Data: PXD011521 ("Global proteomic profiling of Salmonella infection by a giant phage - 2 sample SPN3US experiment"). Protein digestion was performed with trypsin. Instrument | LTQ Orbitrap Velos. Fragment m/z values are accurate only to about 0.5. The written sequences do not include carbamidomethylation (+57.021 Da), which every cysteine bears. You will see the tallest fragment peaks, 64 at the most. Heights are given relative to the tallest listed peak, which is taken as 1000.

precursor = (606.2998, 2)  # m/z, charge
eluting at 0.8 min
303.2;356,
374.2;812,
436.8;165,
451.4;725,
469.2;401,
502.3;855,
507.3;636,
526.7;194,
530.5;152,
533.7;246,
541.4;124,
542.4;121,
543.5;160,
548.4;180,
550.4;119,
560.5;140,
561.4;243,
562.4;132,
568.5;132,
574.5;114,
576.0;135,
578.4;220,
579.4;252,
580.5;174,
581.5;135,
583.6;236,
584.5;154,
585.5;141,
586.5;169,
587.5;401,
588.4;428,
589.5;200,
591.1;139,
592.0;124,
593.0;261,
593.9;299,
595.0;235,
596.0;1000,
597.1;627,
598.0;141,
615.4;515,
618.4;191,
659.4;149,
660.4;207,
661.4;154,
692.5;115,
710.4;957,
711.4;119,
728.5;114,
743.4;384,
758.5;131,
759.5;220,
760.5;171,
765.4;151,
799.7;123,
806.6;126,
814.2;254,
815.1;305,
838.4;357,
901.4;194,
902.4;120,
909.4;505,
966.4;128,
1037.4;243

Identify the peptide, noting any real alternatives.
1. (-17.03)-QDLEQLQAGAR (high)

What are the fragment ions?
303.2 is y3, 374.2 is y4, 436.8 is y8++, 469.2 is b4, 502.3 is y5, 615.4 is y6, 710.4 is b6, 711.4 is b6 isotope, 743.4 is y7, 838.4 is b7, 909.4 is b8, 966.4 is b9

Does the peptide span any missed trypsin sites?
Zero.

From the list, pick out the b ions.
b4, b6, b7, b8 and b9.

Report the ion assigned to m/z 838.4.
Peak at m/z 838.4, assigned b7: the first 7 residues (QDLEQLQ), charge 1+.